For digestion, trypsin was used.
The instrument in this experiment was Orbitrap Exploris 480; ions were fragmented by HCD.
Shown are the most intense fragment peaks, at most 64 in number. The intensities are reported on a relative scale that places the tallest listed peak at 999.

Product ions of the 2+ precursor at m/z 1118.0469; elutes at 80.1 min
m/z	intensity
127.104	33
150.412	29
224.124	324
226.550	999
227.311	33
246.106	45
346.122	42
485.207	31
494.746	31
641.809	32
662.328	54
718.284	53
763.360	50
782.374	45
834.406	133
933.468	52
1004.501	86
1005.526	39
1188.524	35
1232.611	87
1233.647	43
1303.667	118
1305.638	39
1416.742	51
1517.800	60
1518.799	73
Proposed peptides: {"SGETEDVTIADLAVATGC(+57.02)GQIK": 0.90}
Mods: carbamidomethylation on C18; Formula: C92H155N25O37S; Calculated monoisotopic mass: 2234.0736 Da; Error: +2.5 ppm; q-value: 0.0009; Residues whose order the peaks leave open: S1-V7, D11-L12, G17-K22
Marked peaks: a(3) at 246.106; int TED at 346.122; y(6) at 662.328; b(7) at 718.284; y(7) at 763.360; y(8) at 834.406; y(9) at 933.468; y(10) at 1004.501; y(12) at 1232.611; y(13) at 1303.667; y(14) at 1416.742; y(15) at 1517.800; y(15) 13C at 1518.799